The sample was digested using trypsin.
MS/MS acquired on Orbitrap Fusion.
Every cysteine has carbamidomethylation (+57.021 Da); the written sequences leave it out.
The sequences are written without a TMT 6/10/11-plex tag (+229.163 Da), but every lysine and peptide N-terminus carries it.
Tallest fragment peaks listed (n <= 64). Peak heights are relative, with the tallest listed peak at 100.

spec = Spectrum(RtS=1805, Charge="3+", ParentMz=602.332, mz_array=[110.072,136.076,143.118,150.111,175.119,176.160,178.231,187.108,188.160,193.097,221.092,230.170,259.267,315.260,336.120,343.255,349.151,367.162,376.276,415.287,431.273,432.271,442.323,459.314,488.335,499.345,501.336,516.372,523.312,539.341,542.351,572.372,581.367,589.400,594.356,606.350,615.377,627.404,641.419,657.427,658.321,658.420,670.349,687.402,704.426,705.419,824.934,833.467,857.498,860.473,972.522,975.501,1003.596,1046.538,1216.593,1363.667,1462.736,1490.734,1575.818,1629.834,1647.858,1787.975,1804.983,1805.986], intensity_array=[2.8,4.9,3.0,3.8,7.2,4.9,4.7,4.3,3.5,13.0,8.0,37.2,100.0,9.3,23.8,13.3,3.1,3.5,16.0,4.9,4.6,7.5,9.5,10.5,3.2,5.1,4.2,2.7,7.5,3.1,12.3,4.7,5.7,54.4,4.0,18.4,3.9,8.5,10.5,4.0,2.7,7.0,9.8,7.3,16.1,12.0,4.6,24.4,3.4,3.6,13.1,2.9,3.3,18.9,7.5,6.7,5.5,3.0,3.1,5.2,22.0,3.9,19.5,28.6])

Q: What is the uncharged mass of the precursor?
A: Result 1803.974 Da; calc: (m/z − 1.00728) × 3.

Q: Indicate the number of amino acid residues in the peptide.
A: Number of residues: 12.

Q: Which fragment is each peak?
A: 175.119 y(1); 589.400 y(3); 704.426 y(4); 833.467 y(5); 1363.667 y(10); 1462.736 y(11); 343.255 b(1); 442.323 b(2); 499.345 b(3); 627.404 b(4); 857.498 b(6); 972.522 b(7); 1216.593 b(9); 572.372 y(3)-NH3; 687.402 y(4)-NH3; 315.260 a(1); 1804.983 p; 230.170 tag ion; 1805.986 p isotope

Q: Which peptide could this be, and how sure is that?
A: LVGQTEDEN(+0.98)GKR - 0.99

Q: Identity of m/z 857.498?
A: m/z 857.498 is due to b(6), that is, the first 6 residues (LVGQTE), charge 1+.

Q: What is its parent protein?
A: Probable glycine dehydrogenase (decarboxylating) subunit 1 (gcvPA, P54376), residues 295 to 306.